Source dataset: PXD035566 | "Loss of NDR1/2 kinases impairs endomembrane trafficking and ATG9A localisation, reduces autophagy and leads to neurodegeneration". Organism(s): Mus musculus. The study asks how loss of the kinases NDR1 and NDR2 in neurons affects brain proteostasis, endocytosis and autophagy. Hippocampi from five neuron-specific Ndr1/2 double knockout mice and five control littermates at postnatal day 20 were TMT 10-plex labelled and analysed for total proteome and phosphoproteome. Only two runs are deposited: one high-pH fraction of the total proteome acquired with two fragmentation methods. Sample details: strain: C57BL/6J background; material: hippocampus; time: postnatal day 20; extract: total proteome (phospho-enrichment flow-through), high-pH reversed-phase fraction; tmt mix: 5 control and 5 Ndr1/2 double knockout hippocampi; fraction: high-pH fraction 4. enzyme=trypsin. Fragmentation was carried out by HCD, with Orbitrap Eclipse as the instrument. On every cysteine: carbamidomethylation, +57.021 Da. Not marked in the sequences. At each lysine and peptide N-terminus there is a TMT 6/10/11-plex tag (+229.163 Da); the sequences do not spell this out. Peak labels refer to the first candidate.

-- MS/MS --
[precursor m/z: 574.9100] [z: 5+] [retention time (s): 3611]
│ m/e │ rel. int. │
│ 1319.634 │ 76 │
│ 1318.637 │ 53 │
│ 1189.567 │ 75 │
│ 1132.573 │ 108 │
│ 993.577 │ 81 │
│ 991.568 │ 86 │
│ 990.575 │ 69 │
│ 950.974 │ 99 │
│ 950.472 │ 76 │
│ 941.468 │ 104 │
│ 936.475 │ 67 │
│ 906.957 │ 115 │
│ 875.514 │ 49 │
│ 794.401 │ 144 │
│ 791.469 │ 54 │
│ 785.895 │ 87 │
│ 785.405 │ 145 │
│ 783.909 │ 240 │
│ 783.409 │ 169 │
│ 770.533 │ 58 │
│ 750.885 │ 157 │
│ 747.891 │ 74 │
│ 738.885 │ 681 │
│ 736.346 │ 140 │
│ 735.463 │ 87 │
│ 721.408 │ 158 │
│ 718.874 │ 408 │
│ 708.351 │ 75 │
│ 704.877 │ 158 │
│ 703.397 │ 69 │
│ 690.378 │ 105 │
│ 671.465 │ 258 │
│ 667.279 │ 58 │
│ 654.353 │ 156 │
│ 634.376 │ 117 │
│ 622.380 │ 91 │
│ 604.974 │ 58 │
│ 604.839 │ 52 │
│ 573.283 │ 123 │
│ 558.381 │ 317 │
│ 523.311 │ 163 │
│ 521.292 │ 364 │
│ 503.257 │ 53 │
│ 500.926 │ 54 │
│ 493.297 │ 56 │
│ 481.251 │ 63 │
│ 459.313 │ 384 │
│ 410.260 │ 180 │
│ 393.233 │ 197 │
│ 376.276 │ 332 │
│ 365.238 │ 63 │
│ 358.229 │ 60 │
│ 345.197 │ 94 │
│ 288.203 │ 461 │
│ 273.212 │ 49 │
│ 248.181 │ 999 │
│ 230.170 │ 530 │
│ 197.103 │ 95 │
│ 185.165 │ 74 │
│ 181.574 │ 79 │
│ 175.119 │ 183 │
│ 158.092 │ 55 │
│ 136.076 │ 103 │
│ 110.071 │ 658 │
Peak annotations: 376.276 = y(1), 523.311 = y(2), 622.380 = y(3), 735.463 = y(4), 393.233 = b(1), 521.292 = b(2), 634.376 = b(3), 721.408 = b(4), 750.885 = b(10)^2+, 500.926 = b(10)^3+, 794.401 = b(11)^2+, 906.957 = b(13)^2+, 604.974 = b(13)^3+, 950.472 = b(14)^2+, 783.409 = b(18)^3+, 459.313 = y(2)-CH4SO, 558.381 = y(3)-CH4SO, 671.465 = y(4)-CH4SO, 770.533 = y(5)-CH4SO, 703.397 = b(4)-H2O, 785.895 = b(11)-NH3^2+, 941.468 = b(14)-H2O^2+, 365.238 = a(1), 493.297 = a(2), 110.071 = Imm-H, 136.076 = Imm-Y, 230.170 = intact tag, 950.974 = b(14)^2+ M+1
Top hit: YQLSIHEREDSPQSHVLVM[Oxidation]K
Posterior probability: 99%
Mods: oxidation on M19; Formula: C120[13C]8H206N32[15N]2O38S; Theoretical neutral mass: 2869.5162 Da; Precursor error: -0.9 ppm; Explained intensity: 48%; Source protein: Sodium/potassium-transporting ATPase subunit alpha-2 (Atp1a2, Q6PIE5)